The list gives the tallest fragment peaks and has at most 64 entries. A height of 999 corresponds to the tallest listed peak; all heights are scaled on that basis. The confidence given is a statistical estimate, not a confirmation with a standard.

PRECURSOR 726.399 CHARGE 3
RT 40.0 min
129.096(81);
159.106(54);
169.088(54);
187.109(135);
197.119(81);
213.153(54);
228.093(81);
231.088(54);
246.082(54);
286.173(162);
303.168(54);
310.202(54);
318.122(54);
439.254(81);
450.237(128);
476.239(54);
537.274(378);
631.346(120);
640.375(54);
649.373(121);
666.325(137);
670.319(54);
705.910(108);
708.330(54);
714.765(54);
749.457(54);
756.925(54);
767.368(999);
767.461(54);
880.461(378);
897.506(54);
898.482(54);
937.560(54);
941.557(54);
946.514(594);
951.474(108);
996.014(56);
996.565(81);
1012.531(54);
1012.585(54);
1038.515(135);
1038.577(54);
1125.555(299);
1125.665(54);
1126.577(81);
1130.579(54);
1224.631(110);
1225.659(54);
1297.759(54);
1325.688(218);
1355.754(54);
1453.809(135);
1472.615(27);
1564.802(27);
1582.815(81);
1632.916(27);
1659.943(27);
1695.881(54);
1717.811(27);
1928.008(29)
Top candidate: SVVPVIEKTVSSAITESFQR
Conf.: 0.99
PTMs: none | Bonds covered: 14 of 19 | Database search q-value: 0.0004 | Neutral mass: 2176.175 Da | Residues the ladder does not order: S1-V2, P4-V5, E7-K8, F18-R20
Ion assignments: y3 at 450.237 | y4 at 537.274 | y5 at 666.325 | y6 at 767.368 | y7 at 880.461 | y8 at 951.474 | y9 at 1038.515 | y10 at 1125.555 | y11 at 1224.631 | y12 at 1325.688 | y14 at 1582.815 | y15 at 1695.881 | y17^2 at 946.514 | y17^3 at 631.346 | b2 at 187.109 | b3 at 286.173 | b13 at 1297.759 | b13^2 at 649.373 | b14^2 at 705.910 | y14-18 at 1564.802 | b13-18^2 at 640.375 | int(PVIE) at 439.254

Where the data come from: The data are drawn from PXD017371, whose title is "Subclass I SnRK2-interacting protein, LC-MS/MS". The biological material was derived from Arabidopsis thaliana. Co-IP with anti-GFP MicroBeads, in-gel Trypsin/Lys-C digestion, GL-Tip SDB/GC desalting; nanoLC (C18 monolithic column) with TripleTOF 5600, top 20 data-dependent MS/MS. The sample: material: seedlings, GFP immunoprecipitate; extract: anti-GFP co-immunoprecipitation. Digest: trypsin. Data acquired on TripleTOF 5600.